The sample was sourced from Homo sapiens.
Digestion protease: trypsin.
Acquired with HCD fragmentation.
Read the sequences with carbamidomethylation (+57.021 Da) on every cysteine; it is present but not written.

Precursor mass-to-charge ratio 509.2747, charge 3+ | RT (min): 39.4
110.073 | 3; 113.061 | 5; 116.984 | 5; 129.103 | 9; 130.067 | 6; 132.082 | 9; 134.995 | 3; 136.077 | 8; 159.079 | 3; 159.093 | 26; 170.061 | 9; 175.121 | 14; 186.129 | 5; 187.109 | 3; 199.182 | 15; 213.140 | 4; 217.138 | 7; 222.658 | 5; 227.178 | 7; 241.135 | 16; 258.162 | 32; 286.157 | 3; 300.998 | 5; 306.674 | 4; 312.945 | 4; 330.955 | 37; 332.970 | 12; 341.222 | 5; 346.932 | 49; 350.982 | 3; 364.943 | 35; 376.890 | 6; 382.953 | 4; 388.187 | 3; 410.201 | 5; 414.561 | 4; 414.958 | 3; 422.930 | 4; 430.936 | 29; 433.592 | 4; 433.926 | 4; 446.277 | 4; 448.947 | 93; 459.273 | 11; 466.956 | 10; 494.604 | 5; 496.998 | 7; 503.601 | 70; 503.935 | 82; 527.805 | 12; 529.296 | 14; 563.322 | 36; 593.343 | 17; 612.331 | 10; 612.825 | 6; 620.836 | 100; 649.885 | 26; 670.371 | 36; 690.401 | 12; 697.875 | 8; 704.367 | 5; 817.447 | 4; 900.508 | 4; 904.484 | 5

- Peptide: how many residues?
  13 residues long.

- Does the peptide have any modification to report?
  Negative.

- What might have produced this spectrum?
  WVDAHARPFGTIR (confidence 0.99)

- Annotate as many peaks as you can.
  110.073	imm. H
159.093	imm. W
175.121	y1
258.162	a2
286.157	b2
410.201	b7-NH3^2+
446.277	y4
459.273	y8^2+
503.601	prec-NH3^3+
503.935	prec-NH3^3+ isotope
527.805	y9^2+
563.322	y10^2+
593.343	y5
620.836	y11^2+
670.371	y12^2+
690.401	y6
900.508	y8-NH3

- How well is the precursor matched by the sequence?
  Referenced to the computed m/z of 509.2723, the error is +4.8 ppm.

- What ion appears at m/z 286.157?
  m/z: 286.157 | Ion: b2 | Description: the first 2 residues (WV), charge 1+